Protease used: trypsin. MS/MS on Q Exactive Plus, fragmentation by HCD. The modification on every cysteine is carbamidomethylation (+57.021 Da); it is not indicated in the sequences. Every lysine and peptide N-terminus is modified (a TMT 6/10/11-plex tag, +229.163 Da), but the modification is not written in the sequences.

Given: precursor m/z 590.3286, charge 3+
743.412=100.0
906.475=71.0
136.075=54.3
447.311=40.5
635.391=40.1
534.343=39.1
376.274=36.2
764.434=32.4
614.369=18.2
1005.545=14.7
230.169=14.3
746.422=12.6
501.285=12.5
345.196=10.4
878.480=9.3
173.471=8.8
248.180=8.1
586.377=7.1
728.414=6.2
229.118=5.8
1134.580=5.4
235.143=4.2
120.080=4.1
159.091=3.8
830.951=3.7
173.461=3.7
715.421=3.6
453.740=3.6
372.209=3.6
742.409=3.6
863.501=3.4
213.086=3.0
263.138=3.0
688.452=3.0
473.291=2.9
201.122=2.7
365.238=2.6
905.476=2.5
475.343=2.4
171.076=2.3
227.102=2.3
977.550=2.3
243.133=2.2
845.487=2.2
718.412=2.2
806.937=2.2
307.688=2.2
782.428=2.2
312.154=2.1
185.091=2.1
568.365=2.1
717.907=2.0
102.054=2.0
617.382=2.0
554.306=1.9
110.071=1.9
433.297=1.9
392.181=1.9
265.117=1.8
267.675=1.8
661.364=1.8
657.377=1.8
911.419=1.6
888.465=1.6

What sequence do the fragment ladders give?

The precursor at m/z 590.3286, charge 3+, has a neutral mass of 1767.964 Da.

y-ion series, C-terminus onward, starting at 19.018 (water plus a proton):
y1 376.274: +357.256 = K(+229.16)
y2 447.311: +71.037 = A
y3 534.343: +87.032 = S
y4 635.391: +101.048 = T
y5 764.434: +129.043 = E
y6 863.501: +99.067 = V
Between the last y ion and the whole peptide (MH+): 905.47 = a stretch of undetermined residues

With a proton (1.007) as the starting point, the b ladder from the N-terminus reads:
b1 345.196: +344.189 = possibly D, after taking off the terminal +229.16
b? 501.285: +156.089 = maybe R, or G + V; order not shown
b? 614.369: +113.084 = L/I
b? 743.412: +129.043 = E
b? 906.475: +163.063 = Y
b? 1005.545: +99.070 = V
b? 1134.580: +129.035 = E

From these steps alone: {344.189}{156.089}LEYVETSAK. L is written for L/I.

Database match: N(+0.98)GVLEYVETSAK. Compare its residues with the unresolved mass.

Gap 344.189 -> (+229.16)-N(+0.98) (344.190)
Gap 156.089 -> GV (156.090)
Whole peptide: calculated 1767.966 Da, measured 1767.964.

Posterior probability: 0.99
Assigned peaks: 743.412 b5, 906.475 b6, 136.075 imm(Y), 447.311 y2, 635.391 y4, 534.343 y3, 376.274 y1, 764.434 y5, 614.369 b4, 1005.545 b7, 230.169 cleaved tag, 746.422 y5-H2O, 501.285 b3, 345.196 b1, 878.480 a6, 586.377 a4, 229.118 internal VE, 1134.580 b8, 235.143 internal YV-CO, 715.421 a5, 863.501 y6, 263.138 internal YV, 473.291 a3, 201.122 internal VE-CO, 977.550 a7, 243.133 internal LE, 845.487 y6-H2O, 102.054 imm(E), 617.382 y4-H2O, 392.181 internal EYV, 267.675 y3^2, 888.465 b6-H2O